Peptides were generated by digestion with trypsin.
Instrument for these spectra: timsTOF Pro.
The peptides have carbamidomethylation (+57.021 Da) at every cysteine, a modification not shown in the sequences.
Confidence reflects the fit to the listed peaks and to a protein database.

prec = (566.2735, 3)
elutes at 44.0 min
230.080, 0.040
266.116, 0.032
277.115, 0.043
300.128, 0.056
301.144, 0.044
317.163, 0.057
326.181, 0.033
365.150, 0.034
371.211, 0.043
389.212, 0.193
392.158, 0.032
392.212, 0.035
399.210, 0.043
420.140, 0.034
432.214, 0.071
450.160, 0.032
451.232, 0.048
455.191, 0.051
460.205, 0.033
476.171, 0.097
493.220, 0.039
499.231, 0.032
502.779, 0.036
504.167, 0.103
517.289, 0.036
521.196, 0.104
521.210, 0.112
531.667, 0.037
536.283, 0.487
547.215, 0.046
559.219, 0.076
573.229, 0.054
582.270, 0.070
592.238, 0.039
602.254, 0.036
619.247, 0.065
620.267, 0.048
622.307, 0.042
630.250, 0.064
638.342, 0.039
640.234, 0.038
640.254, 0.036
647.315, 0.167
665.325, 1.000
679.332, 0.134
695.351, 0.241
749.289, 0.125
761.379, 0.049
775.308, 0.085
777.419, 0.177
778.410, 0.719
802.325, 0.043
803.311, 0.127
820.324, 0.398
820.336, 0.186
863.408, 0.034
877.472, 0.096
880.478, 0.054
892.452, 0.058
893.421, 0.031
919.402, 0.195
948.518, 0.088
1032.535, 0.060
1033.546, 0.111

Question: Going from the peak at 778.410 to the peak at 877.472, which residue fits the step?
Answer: Delta = 99.062; match: valine (V) (residue mass 99.068).

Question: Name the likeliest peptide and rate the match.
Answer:
  YGDNAPMAVIEFVDR, 99%

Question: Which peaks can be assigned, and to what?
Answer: 277.115 is EF internal | 371.211 is y3-H2O+ | 389.212 is y3+ | 450.160 is b4+ | 504.167 is b5-NH3+ | 521.196 is b5+ | 536.283 is y4+ | 647.315 is y5-H2O+ | 665.325 is y5+ | 749.289 is b7+ | 761.379 is y6-NH3+ | 778.410 is y6+ | 802.325 is b8-H2O+ | 803.311 is b8-NH3+ | 820.324 is b8+ | 877.472 is y7+ | 919.402 is b9+ | 948.518 is y8+

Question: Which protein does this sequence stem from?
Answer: Large ribosomal subunit protein bL17 (rplQ, B8H4G0), residues 104 to 118.

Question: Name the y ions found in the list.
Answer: y3, y4, y5, y6, y7 and y8.